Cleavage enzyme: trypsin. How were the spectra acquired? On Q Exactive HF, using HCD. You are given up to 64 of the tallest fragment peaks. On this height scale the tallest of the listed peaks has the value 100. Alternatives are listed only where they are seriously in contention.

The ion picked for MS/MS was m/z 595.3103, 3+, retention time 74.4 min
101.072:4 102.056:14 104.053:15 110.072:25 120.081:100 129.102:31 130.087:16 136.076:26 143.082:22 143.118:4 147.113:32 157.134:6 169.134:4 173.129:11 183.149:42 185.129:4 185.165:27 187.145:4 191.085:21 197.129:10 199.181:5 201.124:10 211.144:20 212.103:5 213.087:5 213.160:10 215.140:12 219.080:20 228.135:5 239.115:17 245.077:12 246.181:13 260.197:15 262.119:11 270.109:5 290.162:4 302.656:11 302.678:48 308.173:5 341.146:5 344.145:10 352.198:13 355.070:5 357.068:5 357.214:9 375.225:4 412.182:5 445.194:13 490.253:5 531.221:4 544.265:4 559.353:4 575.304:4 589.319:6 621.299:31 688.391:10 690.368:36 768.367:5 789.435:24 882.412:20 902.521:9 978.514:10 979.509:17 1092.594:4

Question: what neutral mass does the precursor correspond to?
Subtract 1.00728 from the m/z and multiply the result by 3: 1782.909 Da.

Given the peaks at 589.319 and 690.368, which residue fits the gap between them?
The spacing of 101.049 matches threonine (T), whose residue mass is 101.048.

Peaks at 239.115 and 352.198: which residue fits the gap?
The separation is 113.083, consistent with leucine or isoleucine (L/I) at residue mass 113.084.

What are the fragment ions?
147.113	y1 +K
246.181	y2 +V
375.225	y3 +E
490.253	y4 +D
589.319	y5 +V
690.368	y6 +T
789.435	y7 +V
902.521	y8 +L
239.115	b2 +HT
352.198	b3 +I
621.299	b6 +PGD
768.367	b7 +F
882.412	b8 +N
129.102	y1-H2O
130.087	y1-NH3
357.214	y3-H2O
270.109	int(PGD)
344.145	int(VDE)
445.194	int(TVDE)
531.221	int(PGDFN)
102.056	E immonium
110.072	H immonium
120.081	F immonium

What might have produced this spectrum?
HTIPGDFNLVTVDEVK
Chance of being right: 90%

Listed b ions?
b2, b3, b6, b7 and b8.

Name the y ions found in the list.
y1, y2, y3, y4, y5, y6, y7 and y8.